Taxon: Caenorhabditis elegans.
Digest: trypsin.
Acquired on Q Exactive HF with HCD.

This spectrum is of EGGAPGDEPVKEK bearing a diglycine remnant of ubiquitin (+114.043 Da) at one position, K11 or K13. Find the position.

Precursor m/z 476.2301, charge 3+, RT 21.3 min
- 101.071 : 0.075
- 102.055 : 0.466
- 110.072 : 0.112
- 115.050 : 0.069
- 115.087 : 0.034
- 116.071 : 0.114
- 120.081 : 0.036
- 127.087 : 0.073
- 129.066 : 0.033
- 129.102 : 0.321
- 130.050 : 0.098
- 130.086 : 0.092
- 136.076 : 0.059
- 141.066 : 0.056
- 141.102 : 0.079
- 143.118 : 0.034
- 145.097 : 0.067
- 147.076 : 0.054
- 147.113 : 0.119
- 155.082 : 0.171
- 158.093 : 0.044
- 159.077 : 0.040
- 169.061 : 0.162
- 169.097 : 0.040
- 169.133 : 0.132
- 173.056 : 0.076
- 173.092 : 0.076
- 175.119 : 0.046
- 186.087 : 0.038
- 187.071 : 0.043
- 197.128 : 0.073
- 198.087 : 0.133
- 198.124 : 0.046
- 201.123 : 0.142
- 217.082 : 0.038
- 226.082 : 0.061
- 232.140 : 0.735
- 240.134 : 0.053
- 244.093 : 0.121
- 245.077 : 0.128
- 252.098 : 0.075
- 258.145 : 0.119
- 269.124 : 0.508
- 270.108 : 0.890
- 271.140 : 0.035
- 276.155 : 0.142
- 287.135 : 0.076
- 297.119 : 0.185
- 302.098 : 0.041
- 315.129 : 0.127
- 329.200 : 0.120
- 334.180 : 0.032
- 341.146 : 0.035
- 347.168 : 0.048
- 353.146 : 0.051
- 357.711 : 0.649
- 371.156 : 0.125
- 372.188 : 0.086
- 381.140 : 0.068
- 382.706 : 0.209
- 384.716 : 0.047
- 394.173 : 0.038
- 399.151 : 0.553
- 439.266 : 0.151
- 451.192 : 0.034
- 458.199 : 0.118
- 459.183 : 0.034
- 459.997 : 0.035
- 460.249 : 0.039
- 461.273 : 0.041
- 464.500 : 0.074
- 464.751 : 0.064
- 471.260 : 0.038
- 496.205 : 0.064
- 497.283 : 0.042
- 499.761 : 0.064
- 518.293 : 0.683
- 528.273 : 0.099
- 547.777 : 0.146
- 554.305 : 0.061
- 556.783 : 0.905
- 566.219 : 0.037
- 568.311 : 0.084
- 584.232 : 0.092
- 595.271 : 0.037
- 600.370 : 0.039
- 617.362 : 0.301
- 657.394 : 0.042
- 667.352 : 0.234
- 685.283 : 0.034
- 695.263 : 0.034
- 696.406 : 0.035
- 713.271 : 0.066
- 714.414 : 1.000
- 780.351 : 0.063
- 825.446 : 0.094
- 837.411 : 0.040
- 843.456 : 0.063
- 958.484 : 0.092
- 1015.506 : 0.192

Localization to K11 is in line with y1 at 147.113 and y2 at 276.155; localization to K13 is not. The site is K11: EGGAPGDEPVK(+114.04)EK.

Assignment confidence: 0.99
Identified fragments:
147.113: y1
276.155: y2
518.293: y3
617.362: y4
714.414: y5
357.711: y5^2+
843.456: y6
958.484: y7
1015.506: y8
556.783: y9^2+
187.071: b2
244.093: b3
315.129: b4
584.232: b7
713.271: b8
129.102: y1-H2O
130.086: y1-NH3
258.145: y2-H2O
696.406: y5-H2O
825.446: y6-H2O
547.777: y9-H2O^2+
169.061: b2-H2O
226.082: b3-H2O
297.119: b4-H2O
394.173: b5-H2O
451.192: b6-H2O
566.219: b7-H2O
695.263: b8-H2O
102.055: a1
159.077: a2
287.135: a4
685.283: a8
101.071: internal GA-CO
115.050: internal GG
127.087: internal PG-CO
129.066: internal GA
141.102: internal AP-CO
155.082: internal PG
169.097: internal AP
169.133: internal PV-CO
173.056: internal GD
186.087: internal GGA
197.128: internal PV
217.082: internal DE-CO
245.077: internal DE
270.108: internal PGD
302.098: internal GDE
341.146: internal APGD
372.188: internal K(+114.04)E
399.151: internal PGDE
439.266: internal PVK(+114.04)
471.260: internal VK(+114.04)E
496.205: internal PGDEP
568.311: internal EPVK(+114.04)
595.271: internal PGDEPV